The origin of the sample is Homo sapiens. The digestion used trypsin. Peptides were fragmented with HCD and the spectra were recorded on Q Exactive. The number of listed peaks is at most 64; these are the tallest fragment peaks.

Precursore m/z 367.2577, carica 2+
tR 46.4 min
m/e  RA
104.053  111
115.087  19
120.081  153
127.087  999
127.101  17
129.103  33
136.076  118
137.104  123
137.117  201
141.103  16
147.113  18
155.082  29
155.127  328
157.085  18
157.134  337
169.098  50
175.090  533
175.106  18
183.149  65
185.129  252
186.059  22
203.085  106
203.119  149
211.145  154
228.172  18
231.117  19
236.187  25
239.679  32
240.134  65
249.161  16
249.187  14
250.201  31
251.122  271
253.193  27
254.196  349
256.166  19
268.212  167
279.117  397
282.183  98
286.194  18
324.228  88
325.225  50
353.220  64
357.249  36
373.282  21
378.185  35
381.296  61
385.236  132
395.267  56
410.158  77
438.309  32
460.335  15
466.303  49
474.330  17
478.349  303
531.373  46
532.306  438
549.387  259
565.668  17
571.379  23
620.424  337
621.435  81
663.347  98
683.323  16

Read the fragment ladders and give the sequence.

The precursor at m/z 367.2577 with charge 2+ has a neutral mass of 732.501 Da.

The y series goes from the C-terminus, and its starting value is water plus a proton (19.018):
y1 155.127: +136.109 = K(+8.01)
y2 268.212: +113.085 = L/I
y3 381.296: +113.084 = L/I
y4 478.349: +97.053 = P
y5 549.387: +71.038 = A
y6 620.424: +71.037 = A
Mass difference, last y ion to MH+: 113.08 = L/I

Beginning at a proton (1.007), read the b ions from the N-terminus:
b2 185.129: +184.122 = perhaps A + L/I (order unknown)
b3 256.166: +71.037 = A
b4 353.220: +97.054 = P
b5 466.303: +113.083 = L/I
Last b ion to MH+ minus water: 249.19 = an unread stretch

The peptide in the match is LAAPLLK[+8.0142], at 732.499 Da by calculation. The mass differences alone cannot distinguish L from I.

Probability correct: 99%
Peak annotations: [(137.117, "y1-H2O"), (155.127, "y1"), (157.134, "a2"), (185.129, "b2"), (228.172, "a3"), (239.679, "y4^2+"), (240.134, "int AAP"), (250.201, "y2-H2O"), (256.166, "b3"), (268.212, "y2"), (282.183, "int APL"), (324.228, "int PLL"), (325.225, "a4"), (353.220, "b4"), (381.296, "y3"), (395.267, "int APLL"), (438.309, "a5"), (460.335, "y4-H2O"), (466.303, "b5"), (478.349, "y4"), (549.387, "y5"), (620.424, "y6")]